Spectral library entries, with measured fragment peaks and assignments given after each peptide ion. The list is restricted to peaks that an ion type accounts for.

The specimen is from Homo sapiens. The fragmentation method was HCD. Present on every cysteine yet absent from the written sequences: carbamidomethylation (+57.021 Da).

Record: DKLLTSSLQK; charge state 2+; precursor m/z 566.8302
129.102 <40> "y1-H2O+"; 130.086 <4> "y1-NH3+"; 147.113 <18> "y1+"; 226.118 <50> "b2-H2O+"; 227.102 <3> "b2-NH3+"
244.129 <50> "b2+"; 258.145 <4> "y2-NH3+"; 275.170 <5> "y2+"; 329.219 <3> "a3+"; 339.201 <24> "b3-H2O+"
340.185 <3> "b3-NH3+"; 357.212 <41> "b3+"; 388.252 <5> "y3+"; 470.297 <32> "b4+"; 475.288 <4> "y4+"
509.319 <34> "y9++"; 557.826 <31> "precursor-H2O++"; 562.317 <15> "y5+"; 571.347 <3> "b5+"; 663.365 <75> "y6+"
776.450 <92> "y7+"; 889.533 <100> "y8+"; 986.557 <5> "b9+"
P(correct): 0.99

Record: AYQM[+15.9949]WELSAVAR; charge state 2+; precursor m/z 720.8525
136.076 <41> "Imm-Y"; 159.092 <15> "Imm-W"; 175.119 <24> "y1+"; 201.123 <5> "int. LS"; 207.113 <46> "a2+"
229.129 <6> "y2-NH3+"; 235.108 <16> "b2+"; 246.156 <17> "y2+"; 258.145 <5> "int. SAV"; 276.101 <12> "int. QM[+15.9949]"
292.130 <9> "int. YQ"; 306.127 <4> "int. M[+15.9949]W-CO"; 316.129 <10> "int. WE"; 334.122 <4> "int. M[+15.9949]W"; 345.225 <11> "y3+"
363.166 <23> "b3+"; 416.263 <16> "y4+"; 439.165 <4> "int. YQM[+15.9949]"; 446.202 <4> "b4-CH4SO+"; 503.294 <48> "y5+"
510.201 <13> "b4+"; 594.795 <17> "y10-H2O++"; 616.378 <58> "y6+"; 688.856 <5> "precursor-CH4SO++"; 727.411 <8> "y7-H2O+"
745.421 <62> "y7+"; 914.479 <6> "y8-NH3+"; 931.500 <100> "y8+"; 1014.538 <54> "y9-CH4SO+"; 1078.538 <21> "y9+"
1142.594 <17> "y10-CH4SO+"; 1189.575 <6> "y10-NH3+"; 1206.593 <8> "y10+"
P(correct): 0.99

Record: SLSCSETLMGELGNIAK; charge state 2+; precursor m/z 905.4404
129.103 <5> "y1-H2O+"; 130.087 <3> "y1-NH3+"; 133.043 <6> "Imm-C(cam)"; 147.113 <5> "y1+"; 173.128 <38> "a2+"
201.124 <38> "b2+"; 218.151 <21> "y2+"; 220.075 <4> "int. SC-CO"; 248.070 <20> "int. SC"; 270.144 <4> "b3-H2O+"
288.155 <7> "b3+"; 331.233 <11> "y3+"; 430.176 <4> "b4-H2O+"; 445.280 <10> "y4+"; 448.185 <4> "b4+"
502.297 <35> "y5+"; 615.385 <28> "y6+"; 646.250 <5> "b6-H2O+"; 744.423 <6> "y7+"; 747.302 <5> "b7-H2O+"
784.420 <4> "y8-NH3+"; 801.445 <100> "y8+"; 932.488 <90> "y9+"; 1045.570 <44> "y10+"; 1146.614 <57> "y11+"
1275.652 <21> "y12+"; 1362.699 <41> "y13+"; 1522.722 <16> "y14+"; 1609.738 <15> "y15+"
P(correct): 0.99

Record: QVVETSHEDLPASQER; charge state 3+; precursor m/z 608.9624
110.072 <18> "Imm-H"; 175.119 <7> "y1+"; 200.139 <14> "a2+"; 210.123 <7> "b2-H2O+"; 229.118 <4> "int. VE"
310.176 <4> "b3-NH3+"; 335.169 <4> "y6-H2O++"; 344.174 <36> "y6++"; 432.221 <4> "y3+"; 446.710 <5> "b8-H2O++"
504.226 <34> "b9-H2O++"; 519.253 <18> "y4+"; 560.773 <5> "b10-H2O++"; 590.294 <22> "y5+"; 602.960 <20> "precursor-H2O+++"
685.317 <7> "y12++"; 685.824 <7> "y12++ isotope"; 687.341 <100> "y6+"; 749.840 <14> "y13++"; 799.374 <36> "y14++"
915.449 <18> "y8+"; 1008.436 <21> "b9-NH3+"; 1044.492 <15> "y9+"; 1121.505 <13> "b10-NH3+"
P(correct): 0.99

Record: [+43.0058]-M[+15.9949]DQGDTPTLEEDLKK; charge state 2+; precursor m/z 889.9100
129.103 <9> "y1-H2O+"; 130.087 <5> "y1-NH3+"; 147.113 <7> "y1+"; 217.082 <7> "int. DT"; 245.077 <27> "int. ED"
274.103 <8> "int. GDT"; 275.208 <10> "y2+"; 388.291 <10> "y3+"; 441.236 <5> "int. PTLE"; 503.319 <11> "y4+"
536.797 <5> "y9++"; 570.274 <2> "int. PTLEE"; 587.318 <6> "y10++"; 606.177 <5> "b5+"; 632.360 <14> "y5+"
673.346 <9> "y12++"; 685.305 <10> "int. PTLEED"; 689.215 <3> "b6-H2O+"; 707.221 <28> "b6+"; 728.860 <6> "y13-NH3++"
743.399 <3> "y6-H2O+"; 761.405 <25> "y6+"; 786.368 <6> "y14-NH3++"; 857.909 <34> "precursor-CH4SO++"; 874.494 <10> "y7+"
880.902 <12> "precursor-H2O++"; 975.537 <7> "y8+"; 1054.579 <8> "y9-H2O+"; 1072.590 <100> "y9+"; 1173.637 <28> "y10+"
1288.667 <12> "y11+"; 1327.667 <6> "y12-H2O+"; 1345.688 <38> "y12+"
P(correct): 0.99

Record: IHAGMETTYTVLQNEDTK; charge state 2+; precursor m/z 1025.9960
110.072 <22> "Imm-H"; 129.103 <12> "y1-H2O+"; 130.086 <5> "y1-NH3+"; 136.076 <6> "Imm-Y"; 147.113 <11> "y1+"
173.129 <8> "int. TV-CO"; 183.113 <5> "int. TV-H2O"; 201.124 <23> "int. TV"; 209.103 <8> "int. HA"; 223.156 <19> "a2+"
248.161 <26> "y2+"; 251.151 <100> "b2+"; 322.188 <44> "b3+"; 363.188 <9> "y3+"; 379.210 <13> "b4+"
492.231 <8> "y4+"; 510.251 <13> "b5+"; 606.275 <17> "y5+"; 639.294 <18> "b6+"; 717.304 <5> "y6-NH3+"
722.326 <5> "b7-H2O+"; 734.332 <15> "y6+"; 740.340 <7> "b7+"; 823.375 <6> "b8-H2O+"; 841.386 <5> "b8+"
847.418 <27> "y7+"; 946.488 <10> "y8+"; 969.451 <36> "y17++"; 986.436 <5> "b9-H2O+"; 1004.454 <8> "b9+"
1016.986 <13> "precursor-H2O++"; 1047.534 <15> "y9+"; 1087.492 <4> "b10-H2O+"; 1105.498 <6> "b10+"; 1186.559 <9> "b11-H2O+"
1204.567 <11> "b11+"; 1210.601 <13> "y10+"; 1311.645 <12> "y11+"; 1317.655 <10> "b12+"; 1412.692 <17> "y12+"
1445.720 <6> "b13+"; 1446.712 <6> "b13+ isotope"; 1541.733 <14> "y13+"; 1672.779 <6> "y14+"; 1729.797 <21> "y15+"
1783.812 <5> "y16-NH3+"; 1800.836 <39> "y16+"
P(correct): 0.99